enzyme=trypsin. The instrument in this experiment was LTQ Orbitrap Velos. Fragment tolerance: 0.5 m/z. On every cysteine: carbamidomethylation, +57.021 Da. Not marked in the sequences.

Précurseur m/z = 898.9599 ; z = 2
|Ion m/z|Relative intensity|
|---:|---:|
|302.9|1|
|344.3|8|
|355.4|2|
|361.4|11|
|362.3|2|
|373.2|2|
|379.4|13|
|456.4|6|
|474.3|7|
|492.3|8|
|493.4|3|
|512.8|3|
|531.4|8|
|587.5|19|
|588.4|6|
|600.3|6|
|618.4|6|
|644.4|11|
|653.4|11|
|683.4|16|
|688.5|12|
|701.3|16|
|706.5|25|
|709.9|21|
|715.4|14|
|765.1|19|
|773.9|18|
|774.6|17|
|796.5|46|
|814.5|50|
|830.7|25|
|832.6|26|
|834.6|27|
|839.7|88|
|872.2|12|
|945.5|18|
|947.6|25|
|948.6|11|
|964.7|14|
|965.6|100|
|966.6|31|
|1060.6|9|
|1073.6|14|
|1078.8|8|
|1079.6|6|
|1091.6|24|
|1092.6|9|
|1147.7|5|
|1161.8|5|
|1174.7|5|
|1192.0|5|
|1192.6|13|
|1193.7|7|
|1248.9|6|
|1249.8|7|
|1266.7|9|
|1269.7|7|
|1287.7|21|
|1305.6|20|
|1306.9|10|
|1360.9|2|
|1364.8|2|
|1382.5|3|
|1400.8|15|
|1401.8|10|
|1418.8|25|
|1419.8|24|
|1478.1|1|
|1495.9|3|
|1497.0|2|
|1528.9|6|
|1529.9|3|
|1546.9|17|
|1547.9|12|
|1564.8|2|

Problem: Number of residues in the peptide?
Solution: Residues: 16.

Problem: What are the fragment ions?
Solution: {"y3": 379.4, "y4-H2O": 474.3, "y4": 492.3, "y4 iso1": 493.4, "b5": 531.4, "y5-H2O": 587.5, "b6-H2O": 600.3, "b6": 618.4, "y6-H2O": 688.5, "y6": 706.5, "b8-H2O": 814.5, "b8": 832.6, "y7": 834.6, "b9-H2O": 945.5, "y8-H2O": 947.6, "y8": 965.6, "y8 iso1": 966.6, "y9-H2O": 1060.6, "b10-H2O": 1073.6, "y9": 1078.8, "y9 iso1": 1079.6, "b10": 1091.6, "b10 iso1": 1092.6, "y10-H2O": 1161.8, "b11-H2O": 1174.7, "b11": 1192.6, "b11 iso1": 1193.7, "y11-H2O": 1248.9, "y11-NH3": 1249.8, "y11": 1266.7, "b12-H2O": 1287.7, "b12": 1305.6, "b13-H2O": 1400.8, "b13-H2O iso1": 1401.8, "b13": 1418.8, "b13 iso1": 1419.8, "y13": 1495.9, "y13 iso1": 1497.0, "b14-H2O": 1528.9, "b14": 1546.9, "b14 iso1": 1547.9, "y14-H2O": 1564.8}

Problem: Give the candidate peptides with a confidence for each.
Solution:
- TISTQSTIMQTIIQMT (prob. 99%)